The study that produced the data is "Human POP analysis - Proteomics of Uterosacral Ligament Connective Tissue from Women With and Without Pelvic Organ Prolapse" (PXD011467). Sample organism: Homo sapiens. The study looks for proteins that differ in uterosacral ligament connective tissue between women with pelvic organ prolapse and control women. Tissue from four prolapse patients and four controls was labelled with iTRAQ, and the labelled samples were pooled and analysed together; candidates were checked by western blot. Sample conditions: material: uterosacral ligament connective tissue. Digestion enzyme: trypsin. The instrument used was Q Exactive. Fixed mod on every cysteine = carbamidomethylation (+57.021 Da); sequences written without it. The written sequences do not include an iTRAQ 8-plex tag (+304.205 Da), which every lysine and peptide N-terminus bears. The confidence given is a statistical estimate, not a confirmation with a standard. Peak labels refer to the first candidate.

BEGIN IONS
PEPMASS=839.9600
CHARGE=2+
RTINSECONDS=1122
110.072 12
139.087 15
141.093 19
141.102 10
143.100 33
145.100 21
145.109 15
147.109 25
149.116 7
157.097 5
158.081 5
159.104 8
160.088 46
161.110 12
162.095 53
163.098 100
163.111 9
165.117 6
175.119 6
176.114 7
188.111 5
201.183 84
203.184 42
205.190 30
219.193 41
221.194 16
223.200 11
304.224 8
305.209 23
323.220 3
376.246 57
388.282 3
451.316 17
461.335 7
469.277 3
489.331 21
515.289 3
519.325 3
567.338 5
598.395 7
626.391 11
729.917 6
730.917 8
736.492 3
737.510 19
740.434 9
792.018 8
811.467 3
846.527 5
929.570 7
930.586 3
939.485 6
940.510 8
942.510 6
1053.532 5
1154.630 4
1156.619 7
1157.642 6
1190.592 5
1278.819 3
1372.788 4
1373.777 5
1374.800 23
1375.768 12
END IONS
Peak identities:
- 110.07: immonium H
- 305.21: intact tag
- 376.25: b1
- 451.32: y1
- 461.34: a2
- 489.33: b2
- 598.40: a3
- 626.39: b3
- 740.43: b4
- 811.47: b5
- 939.49: y5
- 940.51: b6
- 1053.53: y6
- 1190.59: y7
Likeliest peptide: ALHNAECQK
Conf.: near certain
Elemental formula: C57[13C]14H119N21[15N]2O21S; Intensity explained: 20%; Bond coverage: 7 of 8; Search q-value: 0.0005; Species: Homo sapiens; Order not fixed by the main ion series: C7-Q8